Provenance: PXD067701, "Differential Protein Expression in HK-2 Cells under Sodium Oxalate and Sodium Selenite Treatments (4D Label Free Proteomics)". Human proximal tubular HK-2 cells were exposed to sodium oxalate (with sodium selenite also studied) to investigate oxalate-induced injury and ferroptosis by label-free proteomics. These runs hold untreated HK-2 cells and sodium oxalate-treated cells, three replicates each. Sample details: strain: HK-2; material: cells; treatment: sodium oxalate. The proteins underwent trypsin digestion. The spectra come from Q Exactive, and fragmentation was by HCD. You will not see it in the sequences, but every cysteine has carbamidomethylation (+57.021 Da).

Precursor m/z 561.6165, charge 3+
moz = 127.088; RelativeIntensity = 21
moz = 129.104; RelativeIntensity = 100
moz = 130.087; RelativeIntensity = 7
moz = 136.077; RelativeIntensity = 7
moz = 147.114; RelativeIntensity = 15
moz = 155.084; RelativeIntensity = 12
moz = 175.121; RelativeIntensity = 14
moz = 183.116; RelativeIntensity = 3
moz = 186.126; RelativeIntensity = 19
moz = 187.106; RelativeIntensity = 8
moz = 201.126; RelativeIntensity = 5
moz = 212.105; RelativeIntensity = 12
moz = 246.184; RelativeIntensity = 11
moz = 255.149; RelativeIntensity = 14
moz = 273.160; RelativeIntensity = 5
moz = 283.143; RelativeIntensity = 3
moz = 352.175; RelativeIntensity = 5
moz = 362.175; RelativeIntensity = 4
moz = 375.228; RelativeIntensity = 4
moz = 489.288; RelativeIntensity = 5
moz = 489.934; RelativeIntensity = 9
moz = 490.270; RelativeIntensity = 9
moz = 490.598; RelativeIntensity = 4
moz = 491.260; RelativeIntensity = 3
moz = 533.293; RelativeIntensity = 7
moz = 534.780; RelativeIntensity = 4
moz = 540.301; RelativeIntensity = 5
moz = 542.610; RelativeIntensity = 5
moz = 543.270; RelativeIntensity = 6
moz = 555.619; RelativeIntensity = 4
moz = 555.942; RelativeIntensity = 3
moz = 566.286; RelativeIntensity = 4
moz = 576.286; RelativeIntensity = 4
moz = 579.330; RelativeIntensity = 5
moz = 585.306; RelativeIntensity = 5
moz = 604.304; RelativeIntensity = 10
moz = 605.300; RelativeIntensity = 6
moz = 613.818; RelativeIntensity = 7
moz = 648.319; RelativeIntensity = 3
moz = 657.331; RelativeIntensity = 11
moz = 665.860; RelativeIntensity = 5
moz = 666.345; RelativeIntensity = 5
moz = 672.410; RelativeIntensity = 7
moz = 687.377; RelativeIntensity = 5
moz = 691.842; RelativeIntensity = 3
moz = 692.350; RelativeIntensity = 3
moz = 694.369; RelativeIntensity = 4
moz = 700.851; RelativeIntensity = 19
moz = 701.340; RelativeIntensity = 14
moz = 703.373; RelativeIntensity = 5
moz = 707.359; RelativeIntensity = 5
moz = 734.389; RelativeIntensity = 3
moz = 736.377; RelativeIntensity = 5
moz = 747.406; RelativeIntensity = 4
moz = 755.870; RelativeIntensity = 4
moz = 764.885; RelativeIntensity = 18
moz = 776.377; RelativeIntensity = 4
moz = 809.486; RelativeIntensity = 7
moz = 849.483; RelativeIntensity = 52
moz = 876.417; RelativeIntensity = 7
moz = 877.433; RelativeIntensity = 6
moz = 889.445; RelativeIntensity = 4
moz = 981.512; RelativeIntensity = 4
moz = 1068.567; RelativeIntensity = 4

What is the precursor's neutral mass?
1681.828 Da, the result of (m/z minus 1.00728) times 3.

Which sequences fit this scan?
GPGASSGTSGDHGELVVR
Estimated confidence: 99%

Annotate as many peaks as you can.
127.088 (a2), 155.084 (b2), 175.121 (y1), 212.105 (b3), 255.149 (a4), 283.143 (b4), 491.260 (y9(2+)), 534.780 (y10(2+)), 542.610 (y17(3+)), 555.942 (precursor-17(3+)), 585.306 (y11(2+)), 605.300 (y12-17(2+)), 613.818 (y12(2+)), 648.319 (y13-18(2+)), 657.331 (y13(2+)), 672.410 (y6), 691.842 (y14-18(2+)), 692.350 (y14-18(2+) 13C), 700.851 (y14(2+)), 755.870 (y16-18(2+)), 764.885 (y16(2+)), 981.512 (y9)